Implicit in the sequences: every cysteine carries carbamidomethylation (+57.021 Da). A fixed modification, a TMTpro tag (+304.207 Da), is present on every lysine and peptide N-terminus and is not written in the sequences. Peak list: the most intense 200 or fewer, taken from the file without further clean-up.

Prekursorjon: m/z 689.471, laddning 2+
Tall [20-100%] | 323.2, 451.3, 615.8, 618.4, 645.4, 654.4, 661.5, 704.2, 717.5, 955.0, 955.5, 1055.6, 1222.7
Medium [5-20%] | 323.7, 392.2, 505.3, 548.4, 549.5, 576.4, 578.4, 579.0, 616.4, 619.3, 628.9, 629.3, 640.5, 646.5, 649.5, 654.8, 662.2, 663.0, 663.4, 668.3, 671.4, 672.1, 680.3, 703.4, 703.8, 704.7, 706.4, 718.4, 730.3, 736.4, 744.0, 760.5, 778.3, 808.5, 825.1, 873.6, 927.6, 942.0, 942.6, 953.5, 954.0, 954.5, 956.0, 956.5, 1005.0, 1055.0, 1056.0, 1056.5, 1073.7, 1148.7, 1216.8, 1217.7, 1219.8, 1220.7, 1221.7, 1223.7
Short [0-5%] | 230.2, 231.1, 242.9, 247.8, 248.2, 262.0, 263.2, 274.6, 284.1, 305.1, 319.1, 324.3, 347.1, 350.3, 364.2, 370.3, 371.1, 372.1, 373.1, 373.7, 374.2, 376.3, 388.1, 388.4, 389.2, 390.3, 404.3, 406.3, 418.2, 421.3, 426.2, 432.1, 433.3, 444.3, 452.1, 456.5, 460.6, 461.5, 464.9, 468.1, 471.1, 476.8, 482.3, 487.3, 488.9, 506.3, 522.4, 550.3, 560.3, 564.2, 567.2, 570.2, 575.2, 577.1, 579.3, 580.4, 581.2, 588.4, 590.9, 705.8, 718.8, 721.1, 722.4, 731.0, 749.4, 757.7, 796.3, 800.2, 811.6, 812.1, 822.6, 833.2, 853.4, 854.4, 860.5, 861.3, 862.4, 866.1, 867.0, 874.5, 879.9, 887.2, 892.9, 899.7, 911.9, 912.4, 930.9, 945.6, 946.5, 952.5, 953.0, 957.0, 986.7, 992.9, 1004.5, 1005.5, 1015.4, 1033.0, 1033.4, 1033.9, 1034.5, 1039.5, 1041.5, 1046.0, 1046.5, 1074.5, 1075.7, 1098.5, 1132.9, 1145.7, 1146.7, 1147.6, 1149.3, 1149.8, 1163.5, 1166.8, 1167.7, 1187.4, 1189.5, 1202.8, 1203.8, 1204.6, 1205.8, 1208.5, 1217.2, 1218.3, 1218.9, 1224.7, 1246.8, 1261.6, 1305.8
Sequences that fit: {"SILVPLK": "high"}
Mods: only the fixed ones | Matched intensity: 24% | Cleavages seen: 5 of 6 | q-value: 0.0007
Interpreted peaks: y1 451.3 | y3 661.5 | y4 760.5 | y5 873.6 | y6 986.7 | b1 392.2 | b2 505.3 | b3 618.4 | b4 717.5 | b6 927.6 | b2-H2O 487.3 | a1 364.2 | b2 iso1 506.3 | b3 iso1 619.3 | b4 iso1 718.4 | y5 iso1 874.5

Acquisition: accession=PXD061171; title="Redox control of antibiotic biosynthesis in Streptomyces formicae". The biological source of the sample is Streptomyces formicae. Experimental condition: material: whole-cell biomass; medium: SFM agar; time: 5 days growth. Digestion of the proteins employed trypsin. Instrument used: Orbitrap Eclipse. Fragmentation used: CID. Fragments were measured at unit resolution, so match them within 0.5 m/z.